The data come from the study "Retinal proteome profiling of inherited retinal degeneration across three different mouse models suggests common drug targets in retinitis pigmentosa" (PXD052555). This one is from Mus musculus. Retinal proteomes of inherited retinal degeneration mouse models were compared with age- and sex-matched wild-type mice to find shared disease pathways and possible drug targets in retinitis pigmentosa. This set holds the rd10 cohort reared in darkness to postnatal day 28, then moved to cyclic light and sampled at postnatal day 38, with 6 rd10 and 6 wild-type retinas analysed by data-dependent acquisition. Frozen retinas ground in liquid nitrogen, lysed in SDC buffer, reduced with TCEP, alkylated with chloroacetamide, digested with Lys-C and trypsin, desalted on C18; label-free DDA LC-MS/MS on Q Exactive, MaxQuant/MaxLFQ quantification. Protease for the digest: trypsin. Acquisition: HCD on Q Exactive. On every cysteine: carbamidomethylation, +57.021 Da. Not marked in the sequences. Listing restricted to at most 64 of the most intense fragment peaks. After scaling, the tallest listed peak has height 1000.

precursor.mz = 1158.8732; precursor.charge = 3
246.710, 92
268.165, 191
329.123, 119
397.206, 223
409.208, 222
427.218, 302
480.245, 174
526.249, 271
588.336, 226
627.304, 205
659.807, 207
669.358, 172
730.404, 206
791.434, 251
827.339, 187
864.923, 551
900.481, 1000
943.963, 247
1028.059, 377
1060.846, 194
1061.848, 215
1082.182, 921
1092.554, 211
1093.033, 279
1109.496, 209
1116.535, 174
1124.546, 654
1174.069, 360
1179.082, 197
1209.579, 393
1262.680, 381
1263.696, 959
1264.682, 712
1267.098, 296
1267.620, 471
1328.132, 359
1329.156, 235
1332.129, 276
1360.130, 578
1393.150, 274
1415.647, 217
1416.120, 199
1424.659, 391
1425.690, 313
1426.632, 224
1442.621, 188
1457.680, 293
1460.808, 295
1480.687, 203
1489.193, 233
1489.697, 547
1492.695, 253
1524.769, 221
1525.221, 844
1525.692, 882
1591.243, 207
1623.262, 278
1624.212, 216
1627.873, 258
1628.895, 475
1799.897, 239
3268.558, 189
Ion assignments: PVA internal 268.165, EPVA internal 397.206, b4-H2O 409.208, b4 427.218, y7++ 480.245, PVAEE internal 526.249, b6 627.304, y10++ 659.807, y14++ 864.923, y16++ 943.963, y29+++ 1082.182, y19++ 1124.546, y20++ 1174.069, y21++ 1209.579, y22++ 1267.098, y24-CH4SO++ 1328.132, y24++ 1360.130, y25-H2O++ 1415.647, y25-NH3++ 1416.120, y25++ 1424.659, y26-NH3++ 1480.687, y26++ 1489.193, y26++ isotope 1489.697, y15 1799.897
Proposed peptide: TEPVAEEGEDAVTM(ox)LSAPEALTEEEQEELRR
Confidence: 90%
Modifications: oxidation on M14
Elemental formula: C143H232N38O60S
Precursor error: -0.4 ppm
Backbone bonds with an ion: 14 of 30
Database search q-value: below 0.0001
Precursor neutral mass: 3473.598 Da